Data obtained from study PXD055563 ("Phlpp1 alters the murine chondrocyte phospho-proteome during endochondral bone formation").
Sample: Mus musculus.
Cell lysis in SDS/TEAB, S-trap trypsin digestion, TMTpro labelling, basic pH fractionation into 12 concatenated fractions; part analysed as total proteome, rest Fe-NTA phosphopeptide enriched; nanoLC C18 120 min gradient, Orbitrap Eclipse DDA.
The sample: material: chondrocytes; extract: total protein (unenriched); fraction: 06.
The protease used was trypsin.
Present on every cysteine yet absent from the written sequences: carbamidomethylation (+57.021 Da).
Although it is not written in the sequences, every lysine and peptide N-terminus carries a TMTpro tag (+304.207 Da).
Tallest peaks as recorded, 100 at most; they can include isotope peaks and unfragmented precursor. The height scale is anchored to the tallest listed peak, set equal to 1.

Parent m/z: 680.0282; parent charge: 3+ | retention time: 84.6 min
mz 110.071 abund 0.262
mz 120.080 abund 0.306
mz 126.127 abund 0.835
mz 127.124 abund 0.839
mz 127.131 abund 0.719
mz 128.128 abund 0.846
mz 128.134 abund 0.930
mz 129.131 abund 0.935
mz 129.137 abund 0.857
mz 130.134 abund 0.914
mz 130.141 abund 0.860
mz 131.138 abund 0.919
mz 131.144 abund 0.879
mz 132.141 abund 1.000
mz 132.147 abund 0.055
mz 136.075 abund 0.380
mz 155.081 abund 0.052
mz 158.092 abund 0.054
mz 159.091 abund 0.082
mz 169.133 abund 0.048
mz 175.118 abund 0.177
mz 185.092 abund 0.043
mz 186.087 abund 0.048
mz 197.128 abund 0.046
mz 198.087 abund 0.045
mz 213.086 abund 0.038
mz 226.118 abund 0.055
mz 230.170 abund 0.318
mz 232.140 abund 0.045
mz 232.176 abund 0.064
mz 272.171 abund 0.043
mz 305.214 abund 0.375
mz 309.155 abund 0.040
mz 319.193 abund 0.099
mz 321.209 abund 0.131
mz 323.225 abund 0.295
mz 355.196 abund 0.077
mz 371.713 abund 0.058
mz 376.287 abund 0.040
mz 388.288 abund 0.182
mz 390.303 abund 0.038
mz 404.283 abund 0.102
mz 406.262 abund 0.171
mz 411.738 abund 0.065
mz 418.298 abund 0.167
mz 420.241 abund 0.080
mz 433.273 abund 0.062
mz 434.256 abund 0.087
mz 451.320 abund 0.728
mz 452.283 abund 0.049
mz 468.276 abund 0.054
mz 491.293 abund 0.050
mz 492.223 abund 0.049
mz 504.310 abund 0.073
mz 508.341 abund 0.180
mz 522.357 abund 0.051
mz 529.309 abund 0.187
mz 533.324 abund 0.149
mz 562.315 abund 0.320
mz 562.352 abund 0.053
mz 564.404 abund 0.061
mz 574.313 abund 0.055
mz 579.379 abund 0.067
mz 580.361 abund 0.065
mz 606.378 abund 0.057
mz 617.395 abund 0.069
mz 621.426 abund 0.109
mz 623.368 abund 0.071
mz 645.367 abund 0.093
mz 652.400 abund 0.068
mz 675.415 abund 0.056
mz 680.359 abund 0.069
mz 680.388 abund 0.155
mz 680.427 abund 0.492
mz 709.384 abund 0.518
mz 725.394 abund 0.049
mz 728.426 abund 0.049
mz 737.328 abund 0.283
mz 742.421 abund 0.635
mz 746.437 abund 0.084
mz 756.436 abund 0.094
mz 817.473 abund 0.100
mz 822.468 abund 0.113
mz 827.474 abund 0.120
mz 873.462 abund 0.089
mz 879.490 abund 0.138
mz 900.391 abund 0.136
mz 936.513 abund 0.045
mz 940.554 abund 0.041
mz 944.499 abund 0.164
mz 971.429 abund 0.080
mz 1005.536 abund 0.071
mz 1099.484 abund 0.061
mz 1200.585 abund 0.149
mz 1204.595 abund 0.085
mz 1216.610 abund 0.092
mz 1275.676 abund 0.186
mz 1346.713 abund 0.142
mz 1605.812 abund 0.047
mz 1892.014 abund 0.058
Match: EQFLGGSAAMPGATLQR
ID confidence: 99%
Modified residues: only the fixed ones | Molecular formula: C82[13C]7H145N23[15N]2O27S | Theoretical neutral mass: 2037.0638 Da | Precursor mass error: -0.5 ppm | Bonds covered: 11 of 16 | From protein: Beta-1,4-galactosyltransferase 1 (B4galt1, P15535) | Location: 5-21 | Protein's organism: Mus musculus | Stretches of unproven order: S7-A8, G12-Q16
Peaks accounted for: 120.080: imm(F); 126.127: reporter; 127.124: reporter; 127.131: reporter; 128.128: reporter; 128.134: reporter; 129.131: reporter; 129.137: reporter; 130.134: reporter; 130.141: reporter; 131.138: reporter; 131.144: reporter; 132.141: reporter; 132.147: reporter; 158.092: y1-NH3; 175.118: y1; 226.118: PGA internal; 305.214: tag ion; 371.713: y7(2+); 406.262: a1; 434.256: b1; 562.315: b2; 645.367: y6; 709.384: b3; 725.394: y7-NH3; 742.421: y7; 822.468: b4; 873.462: y8; 879.490: b5; 936.513: b6; 944.499: y9; 1005.536: b7-H2O; 1216.610: y13